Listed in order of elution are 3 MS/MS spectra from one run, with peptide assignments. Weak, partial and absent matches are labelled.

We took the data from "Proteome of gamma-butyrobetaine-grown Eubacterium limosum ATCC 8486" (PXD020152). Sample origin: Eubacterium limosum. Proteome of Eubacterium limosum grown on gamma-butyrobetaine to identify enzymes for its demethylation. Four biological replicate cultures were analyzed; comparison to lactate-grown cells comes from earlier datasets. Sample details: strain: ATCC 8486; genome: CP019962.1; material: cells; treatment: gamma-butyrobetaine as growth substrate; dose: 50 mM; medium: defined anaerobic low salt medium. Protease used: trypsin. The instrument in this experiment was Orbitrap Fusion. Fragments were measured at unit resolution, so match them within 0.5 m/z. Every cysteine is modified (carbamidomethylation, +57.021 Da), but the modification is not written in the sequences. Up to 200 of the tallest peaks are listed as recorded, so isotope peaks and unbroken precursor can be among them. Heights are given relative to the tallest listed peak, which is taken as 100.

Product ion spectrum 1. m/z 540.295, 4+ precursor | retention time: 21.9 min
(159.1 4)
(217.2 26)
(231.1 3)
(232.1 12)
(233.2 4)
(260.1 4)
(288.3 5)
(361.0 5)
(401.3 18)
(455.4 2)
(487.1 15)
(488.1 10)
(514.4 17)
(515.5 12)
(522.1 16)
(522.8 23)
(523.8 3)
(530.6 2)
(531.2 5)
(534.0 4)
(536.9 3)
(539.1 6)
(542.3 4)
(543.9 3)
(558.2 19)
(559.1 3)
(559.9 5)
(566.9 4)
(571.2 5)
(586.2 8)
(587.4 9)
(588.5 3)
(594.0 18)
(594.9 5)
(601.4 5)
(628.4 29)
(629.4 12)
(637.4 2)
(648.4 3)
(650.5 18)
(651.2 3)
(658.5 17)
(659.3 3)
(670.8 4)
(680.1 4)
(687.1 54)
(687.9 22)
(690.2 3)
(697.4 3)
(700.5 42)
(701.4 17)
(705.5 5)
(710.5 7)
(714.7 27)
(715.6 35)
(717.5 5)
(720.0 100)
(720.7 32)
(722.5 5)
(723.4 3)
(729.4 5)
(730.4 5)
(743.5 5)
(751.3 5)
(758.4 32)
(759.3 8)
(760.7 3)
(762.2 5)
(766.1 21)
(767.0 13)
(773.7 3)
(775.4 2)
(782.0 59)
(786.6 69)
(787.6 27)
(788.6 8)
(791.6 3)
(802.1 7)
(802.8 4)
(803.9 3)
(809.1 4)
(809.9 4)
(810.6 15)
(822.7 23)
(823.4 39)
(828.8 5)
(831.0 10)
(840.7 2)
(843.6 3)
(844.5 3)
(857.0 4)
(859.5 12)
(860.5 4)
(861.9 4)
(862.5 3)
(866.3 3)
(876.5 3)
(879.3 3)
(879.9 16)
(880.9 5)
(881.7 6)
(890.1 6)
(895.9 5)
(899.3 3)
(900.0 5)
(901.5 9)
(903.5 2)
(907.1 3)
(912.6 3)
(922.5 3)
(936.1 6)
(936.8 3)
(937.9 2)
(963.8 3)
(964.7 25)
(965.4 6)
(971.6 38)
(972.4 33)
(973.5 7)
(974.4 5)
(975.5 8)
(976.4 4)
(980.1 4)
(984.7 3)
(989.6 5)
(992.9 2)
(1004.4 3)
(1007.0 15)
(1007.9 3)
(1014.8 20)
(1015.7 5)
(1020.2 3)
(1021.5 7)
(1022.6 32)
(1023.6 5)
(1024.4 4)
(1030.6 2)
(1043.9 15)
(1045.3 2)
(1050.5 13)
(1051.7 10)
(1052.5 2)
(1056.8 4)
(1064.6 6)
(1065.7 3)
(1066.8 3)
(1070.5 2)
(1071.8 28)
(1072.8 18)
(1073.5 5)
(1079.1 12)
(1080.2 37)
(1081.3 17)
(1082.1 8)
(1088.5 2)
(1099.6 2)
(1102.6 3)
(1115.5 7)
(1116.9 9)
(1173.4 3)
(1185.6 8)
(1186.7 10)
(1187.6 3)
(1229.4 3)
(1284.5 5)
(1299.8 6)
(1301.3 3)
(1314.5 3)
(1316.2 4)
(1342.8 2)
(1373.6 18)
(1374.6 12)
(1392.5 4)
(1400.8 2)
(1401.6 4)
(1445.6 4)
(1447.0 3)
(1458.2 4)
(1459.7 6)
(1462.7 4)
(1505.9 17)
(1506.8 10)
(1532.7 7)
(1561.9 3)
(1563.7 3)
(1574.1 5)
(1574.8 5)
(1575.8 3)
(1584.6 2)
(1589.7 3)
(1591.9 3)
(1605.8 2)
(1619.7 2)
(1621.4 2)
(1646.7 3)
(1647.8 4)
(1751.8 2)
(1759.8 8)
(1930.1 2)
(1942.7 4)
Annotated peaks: no ion series assigned
Likeliest peptide: none found

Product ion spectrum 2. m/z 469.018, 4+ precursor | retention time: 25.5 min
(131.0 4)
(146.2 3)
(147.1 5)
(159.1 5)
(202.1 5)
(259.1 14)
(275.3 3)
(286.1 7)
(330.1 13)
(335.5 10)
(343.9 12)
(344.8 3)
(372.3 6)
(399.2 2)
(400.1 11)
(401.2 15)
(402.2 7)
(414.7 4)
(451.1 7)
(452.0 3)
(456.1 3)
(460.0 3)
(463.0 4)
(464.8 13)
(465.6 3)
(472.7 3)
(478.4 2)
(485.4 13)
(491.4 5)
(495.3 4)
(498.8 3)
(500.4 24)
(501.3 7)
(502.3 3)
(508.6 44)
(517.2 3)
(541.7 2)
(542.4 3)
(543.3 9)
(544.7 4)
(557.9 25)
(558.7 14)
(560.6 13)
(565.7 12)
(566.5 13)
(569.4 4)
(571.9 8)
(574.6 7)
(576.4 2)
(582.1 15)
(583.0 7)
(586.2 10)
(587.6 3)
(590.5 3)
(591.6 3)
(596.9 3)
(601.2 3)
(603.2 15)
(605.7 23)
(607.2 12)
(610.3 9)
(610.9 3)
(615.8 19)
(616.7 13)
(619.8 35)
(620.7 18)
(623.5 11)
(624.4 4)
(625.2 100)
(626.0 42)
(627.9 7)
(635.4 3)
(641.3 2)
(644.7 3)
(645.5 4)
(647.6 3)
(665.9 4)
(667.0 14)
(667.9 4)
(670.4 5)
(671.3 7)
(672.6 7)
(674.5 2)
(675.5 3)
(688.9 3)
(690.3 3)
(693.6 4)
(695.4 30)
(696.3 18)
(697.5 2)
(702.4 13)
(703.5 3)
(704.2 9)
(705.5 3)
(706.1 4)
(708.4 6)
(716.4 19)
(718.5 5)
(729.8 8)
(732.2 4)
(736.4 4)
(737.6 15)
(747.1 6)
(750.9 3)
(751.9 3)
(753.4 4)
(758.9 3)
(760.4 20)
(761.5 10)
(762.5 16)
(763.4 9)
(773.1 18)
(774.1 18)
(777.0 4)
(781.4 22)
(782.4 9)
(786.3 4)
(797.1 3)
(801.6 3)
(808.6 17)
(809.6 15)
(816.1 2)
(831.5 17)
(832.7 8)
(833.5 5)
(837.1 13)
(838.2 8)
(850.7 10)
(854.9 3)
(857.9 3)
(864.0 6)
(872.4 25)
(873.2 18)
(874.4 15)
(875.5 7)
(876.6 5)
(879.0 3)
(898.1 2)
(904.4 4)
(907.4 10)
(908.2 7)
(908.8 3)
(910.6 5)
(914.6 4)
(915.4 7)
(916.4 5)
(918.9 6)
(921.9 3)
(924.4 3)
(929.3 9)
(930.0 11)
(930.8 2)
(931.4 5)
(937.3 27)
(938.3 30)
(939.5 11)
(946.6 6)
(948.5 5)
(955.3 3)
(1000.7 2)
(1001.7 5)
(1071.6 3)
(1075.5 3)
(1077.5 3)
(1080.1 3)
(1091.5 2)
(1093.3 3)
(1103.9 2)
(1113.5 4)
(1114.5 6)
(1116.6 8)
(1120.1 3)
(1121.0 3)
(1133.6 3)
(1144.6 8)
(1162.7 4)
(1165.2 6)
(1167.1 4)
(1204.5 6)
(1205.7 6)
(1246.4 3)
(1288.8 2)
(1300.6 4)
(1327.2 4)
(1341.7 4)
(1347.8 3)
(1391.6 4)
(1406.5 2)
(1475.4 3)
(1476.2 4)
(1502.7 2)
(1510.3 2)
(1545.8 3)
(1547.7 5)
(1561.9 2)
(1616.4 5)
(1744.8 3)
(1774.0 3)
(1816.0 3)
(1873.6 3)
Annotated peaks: no ion series assigned
Likeliest peptide: unknown

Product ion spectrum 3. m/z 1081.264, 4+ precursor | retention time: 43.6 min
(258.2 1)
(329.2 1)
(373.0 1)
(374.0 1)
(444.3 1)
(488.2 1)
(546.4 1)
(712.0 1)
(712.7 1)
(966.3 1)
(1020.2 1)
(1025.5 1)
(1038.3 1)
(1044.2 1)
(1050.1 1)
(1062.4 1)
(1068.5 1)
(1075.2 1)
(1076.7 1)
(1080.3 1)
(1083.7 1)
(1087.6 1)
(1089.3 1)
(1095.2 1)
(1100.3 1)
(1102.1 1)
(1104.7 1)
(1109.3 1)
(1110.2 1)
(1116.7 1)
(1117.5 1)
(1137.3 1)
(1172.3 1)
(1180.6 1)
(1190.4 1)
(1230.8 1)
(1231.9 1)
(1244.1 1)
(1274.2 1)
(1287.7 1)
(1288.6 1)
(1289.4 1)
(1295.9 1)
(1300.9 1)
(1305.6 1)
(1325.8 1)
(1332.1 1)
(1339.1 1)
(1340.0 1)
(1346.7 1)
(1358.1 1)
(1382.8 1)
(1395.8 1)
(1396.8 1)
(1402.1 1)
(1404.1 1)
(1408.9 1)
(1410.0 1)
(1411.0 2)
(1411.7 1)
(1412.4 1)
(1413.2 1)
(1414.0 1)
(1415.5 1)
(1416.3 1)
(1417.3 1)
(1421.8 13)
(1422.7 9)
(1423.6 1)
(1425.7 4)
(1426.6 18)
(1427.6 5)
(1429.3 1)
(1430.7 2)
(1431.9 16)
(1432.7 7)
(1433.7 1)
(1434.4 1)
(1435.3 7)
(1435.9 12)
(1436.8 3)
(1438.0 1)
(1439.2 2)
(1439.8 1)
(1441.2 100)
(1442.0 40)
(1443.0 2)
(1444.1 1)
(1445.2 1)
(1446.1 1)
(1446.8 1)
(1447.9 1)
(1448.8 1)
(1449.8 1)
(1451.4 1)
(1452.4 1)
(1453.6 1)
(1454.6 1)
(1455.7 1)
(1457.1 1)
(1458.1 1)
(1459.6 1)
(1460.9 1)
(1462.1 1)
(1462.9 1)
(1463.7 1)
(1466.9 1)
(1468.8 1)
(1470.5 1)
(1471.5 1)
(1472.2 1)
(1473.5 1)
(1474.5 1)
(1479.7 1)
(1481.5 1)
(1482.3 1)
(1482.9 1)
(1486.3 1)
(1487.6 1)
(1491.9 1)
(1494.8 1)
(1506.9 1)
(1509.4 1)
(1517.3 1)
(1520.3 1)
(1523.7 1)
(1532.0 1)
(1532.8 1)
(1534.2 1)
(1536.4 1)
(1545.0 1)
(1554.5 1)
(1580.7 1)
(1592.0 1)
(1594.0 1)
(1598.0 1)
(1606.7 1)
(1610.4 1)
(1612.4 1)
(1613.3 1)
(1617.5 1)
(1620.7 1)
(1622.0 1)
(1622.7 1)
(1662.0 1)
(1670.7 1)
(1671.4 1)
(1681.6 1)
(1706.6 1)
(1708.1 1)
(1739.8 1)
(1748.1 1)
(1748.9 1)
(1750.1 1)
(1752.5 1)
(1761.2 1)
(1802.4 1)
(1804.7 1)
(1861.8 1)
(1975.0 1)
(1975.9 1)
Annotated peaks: no ion series assigned
Likeliest peptide: unassigned